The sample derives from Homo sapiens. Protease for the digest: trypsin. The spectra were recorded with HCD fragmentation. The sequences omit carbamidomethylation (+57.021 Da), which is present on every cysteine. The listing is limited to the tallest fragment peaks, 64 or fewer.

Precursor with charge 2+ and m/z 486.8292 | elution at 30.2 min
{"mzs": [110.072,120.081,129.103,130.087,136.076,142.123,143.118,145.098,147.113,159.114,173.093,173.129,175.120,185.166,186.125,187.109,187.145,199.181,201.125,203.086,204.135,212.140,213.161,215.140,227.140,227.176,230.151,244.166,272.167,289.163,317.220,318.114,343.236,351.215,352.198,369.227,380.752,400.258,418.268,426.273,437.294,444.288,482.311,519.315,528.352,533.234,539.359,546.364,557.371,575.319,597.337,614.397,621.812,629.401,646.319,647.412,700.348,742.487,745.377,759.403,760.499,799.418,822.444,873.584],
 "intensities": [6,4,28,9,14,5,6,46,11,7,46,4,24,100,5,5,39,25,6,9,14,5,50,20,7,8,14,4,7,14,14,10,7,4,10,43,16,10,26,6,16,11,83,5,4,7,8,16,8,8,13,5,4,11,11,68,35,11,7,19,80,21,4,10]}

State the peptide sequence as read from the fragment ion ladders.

Precursor neutral mass is 971.644 Da (m/z 486.8292, charge state 2+).

y series, C-terminal end first, starting from the mass of water plus a proton (19.018):
y1 147.113: +128.095 = K
y2 204.135: +57.022 = G
y3 317.220: +113.085 = L/I
y4 418.268: +101.048 = T
y5 546.364: +128.096 = K
y6 647.412: +101.048 = T
y7 760.499: +113.087 = L/I
y8 873.584: +113.085 = L/I
Intact peptide (MH+) less the final y ion: 99.07 = V

The matched peptide is VLITKTLGK, calculated mass 971.638 Da. These steps cannot tell L from I.

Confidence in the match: almost certain
Annotation: 185.166 is a2, 760.499 is y7, 647.412 is y6, 213.161 is b2, 187.145 is IT-CO internal, 129.103 is y1-H2O, 418.268 is y4, 199.181 is LI-CO internal, 215.140 is IT internal, 380.752 is y7²⁺, 546.364 is y5, 437.294 is y8²⁺, 204.135 is y2, 317.220 is y3, 230.151 is TK internal, 742.487 is y7-H2O, 147.113 is y1, 629.401 is y6-H2O, 873.584 is y8, 400.258 is y4-H2O, 130.087 is y1-NH3, 227.176 is LI internal, 343.236 is ITK internal, 201.125 is y4-NH3²⁺, 186.125 is y2-H2O, 187.109 is y2-NH3, 212.140 is TK-H2O internal, 528.352 is y5-H2O